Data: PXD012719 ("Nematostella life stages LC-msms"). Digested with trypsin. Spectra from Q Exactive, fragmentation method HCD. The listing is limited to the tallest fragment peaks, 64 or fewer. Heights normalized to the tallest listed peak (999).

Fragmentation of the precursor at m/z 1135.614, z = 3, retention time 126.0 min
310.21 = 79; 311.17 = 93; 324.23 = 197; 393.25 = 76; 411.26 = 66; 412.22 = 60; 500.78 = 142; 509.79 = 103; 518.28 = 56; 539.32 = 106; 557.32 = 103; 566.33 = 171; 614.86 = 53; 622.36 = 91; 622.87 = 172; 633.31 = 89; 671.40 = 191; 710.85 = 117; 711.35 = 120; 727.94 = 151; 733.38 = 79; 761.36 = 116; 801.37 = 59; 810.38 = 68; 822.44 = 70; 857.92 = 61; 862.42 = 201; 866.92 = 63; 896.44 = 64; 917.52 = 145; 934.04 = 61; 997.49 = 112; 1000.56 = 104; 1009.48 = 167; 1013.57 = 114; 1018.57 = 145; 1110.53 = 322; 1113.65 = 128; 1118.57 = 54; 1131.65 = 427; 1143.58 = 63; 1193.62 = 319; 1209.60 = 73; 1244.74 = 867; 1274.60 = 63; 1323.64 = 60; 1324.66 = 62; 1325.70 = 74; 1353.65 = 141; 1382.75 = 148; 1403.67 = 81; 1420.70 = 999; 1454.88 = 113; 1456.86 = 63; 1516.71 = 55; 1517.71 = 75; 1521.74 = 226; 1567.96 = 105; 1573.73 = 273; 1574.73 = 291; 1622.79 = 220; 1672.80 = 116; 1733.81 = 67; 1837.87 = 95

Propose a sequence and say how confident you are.
1. IPVIGGHSGVTILPLLSQTTPNVTFTQDELEK: confident, 99%

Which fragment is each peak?
310.21  b3
311.17  internal-PNV
324.23  internal-ILP
411.26  internal-PLLS
412.22  internal-TPNV
500.78  b11-H2O 2+
509.79  b11 2+
518.28  y4
539.32  internal-PLLSQ
557.32  b12-H2O 2+
566.33  b12 2+
622.87  b13 2+
633.31  y5
671.40  b14 2+
710.85  y12 2+
711.35  y12 2+ 13C
727.94  b15 2+
761.36  y6
862.42  y7
866.92  y15-H2O 2+
917.52  b10
934.04  b19-NH3 2+
1000.56  b11-H2O
1009.48  y8
1018.57  b11
1110.53  y9
1113.65  b12-H2O
1131.65  b12
1209.60  y10
1244.74  b13
1323.64  y11
1324.66  y11 13C
1403.67  y12-NH3
1420.70  y12
1454.88  b15
1521.74  y13
1567.96  b16
1622.79  y14
1733.81  y15-NH3
1837.87  y16

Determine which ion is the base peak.
At m/z 1420.70 the ion is y12, which denotes the last 12 residues (PNVTFTQDELEK), charge 1+.